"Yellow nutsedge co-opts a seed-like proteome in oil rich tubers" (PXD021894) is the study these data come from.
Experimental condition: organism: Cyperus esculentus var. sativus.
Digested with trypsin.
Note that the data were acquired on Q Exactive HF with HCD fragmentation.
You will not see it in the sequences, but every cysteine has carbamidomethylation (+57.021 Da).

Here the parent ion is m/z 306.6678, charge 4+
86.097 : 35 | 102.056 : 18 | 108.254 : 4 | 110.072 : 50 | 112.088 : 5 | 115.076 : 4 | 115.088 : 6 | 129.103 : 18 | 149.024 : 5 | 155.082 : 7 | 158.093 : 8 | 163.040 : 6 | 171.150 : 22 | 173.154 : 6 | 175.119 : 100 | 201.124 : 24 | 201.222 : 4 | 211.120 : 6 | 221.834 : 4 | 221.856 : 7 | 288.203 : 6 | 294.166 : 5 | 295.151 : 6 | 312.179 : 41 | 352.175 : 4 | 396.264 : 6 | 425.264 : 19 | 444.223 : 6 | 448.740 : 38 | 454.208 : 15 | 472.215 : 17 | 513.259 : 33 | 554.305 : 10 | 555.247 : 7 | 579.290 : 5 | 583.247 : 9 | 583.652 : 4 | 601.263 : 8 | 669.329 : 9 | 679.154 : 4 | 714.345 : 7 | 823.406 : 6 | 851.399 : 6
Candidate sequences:
#1 VVEARDELHR: almost certain, 99%
Modifications: none
Calculated monoisotopic mass: 1222.6418 Da
Precursor error: +0.2 ppm
Matched intensity: 68%
Bond coverage: 7 of 9
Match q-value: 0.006
Assignments:
86.097 : 35 "imm(L/I)" | 102.056 : 18 "imm(E)" | 108.254 : 4 "?" | 110.072 : 50 "imm(H)" | 112.088 : 5 "imm(R-NH3)" | 115.076 : 4 "?" | 115.088 : 6 "?" | 129.103 : 18 "?" | 149.024 : 5 "?" | 155.082 : 7 "?" | 158.093 : 8 "y1-NH3+" | 163.040 : 6 "?" | 171.150 : 22 "a2+" | 173.154 : 6 "?" | 175.119 : 100 "y1+" | 201.124 : 24 "?" | 201.222 : 4 "?" | 211.120 : 6 "?" | 221.834 : 4 "?" | 221.856 : 7 "?" | 288.203 : 6 "?" | 294.166 : 5 "y2-H2O+" | 295.151 : 6 "y2-NH3+" | 312.179 : 41 "y2+" | 352.175 : 4 "?" | 396.264 : 6 "?" | 425.264 : 19 "y3+" | 444.223 : 6 "?" | 448.740 : 38 "y7++" | 454.208 : 15 "?" | 472.215 : 17 "int EARD" | 513.259 : 33 "y8++" | 554.305 : 10 "y4+" | 555.247 : 7 "?" | 579.290 : 5 "?" | 583.247 : 9 "?" | 583.652 : 4 "?" | 601.263 : 8 "?" | 669.329 : 9 "y5+" | 679.154 : 4 "?" | 714.345 : 7 "?" | 823.406 : 6 "?" | 851.399 : 6 "?"